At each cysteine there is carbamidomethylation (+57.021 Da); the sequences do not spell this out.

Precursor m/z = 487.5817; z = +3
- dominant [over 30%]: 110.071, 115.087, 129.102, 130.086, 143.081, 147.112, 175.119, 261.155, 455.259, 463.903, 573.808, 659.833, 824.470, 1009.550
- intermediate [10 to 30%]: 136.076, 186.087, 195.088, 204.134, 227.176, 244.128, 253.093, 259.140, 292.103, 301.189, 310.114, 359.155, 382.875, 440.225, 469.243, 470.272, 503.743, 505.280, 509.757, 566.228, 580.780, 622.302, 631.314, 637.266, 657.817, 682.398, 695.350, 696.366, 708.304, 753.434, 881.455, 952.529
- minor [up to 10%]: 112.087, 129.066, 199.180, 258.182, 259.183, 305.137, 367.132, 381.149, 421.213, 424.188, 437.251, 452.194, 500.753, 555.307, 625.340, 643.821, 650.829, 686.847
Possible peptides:
#1 AAGDHGQAAARPGPGK, probability 99%
Chemical formula: C60H97N23O20
Calculated mass: 1459.7280 Da
Mass error: -3.2 ppm
Intensity explained: 69%
Ions assigned:
147.112,y1
204.134,y2
301.189,y3
455.259,y5
682.398,y7
753.434,y8
824.470,y9
952.529,y10
1009.550,y11
505.280,y11^2+
573.808,y12^2+
659.833,y14^2+
440.225,y14^3+
695.350,y15^2+
463.903,y15^3+
143.081,b2
637.266,b7
708.304,b8
503.743,b11^2+
580.780,b13^2+
657.817,b15^2+
129.102,y1-18
130.086,y1-17
650.829,y14-18^2+
115.087,a2
129.066,int AG
186.087,int GQ
195.088,int HG
253.093,int DH
310.114,int GDH
367.132,int GDHG
381.149,int AGDH
110.071,H immonium
112.087,R-17 immonium

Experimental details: Material from Homo sapiens was analysed. The sample: material: cell line; strain: PEO4. The protein sample was treated with trypsin for digestion. Fragmented by HCD.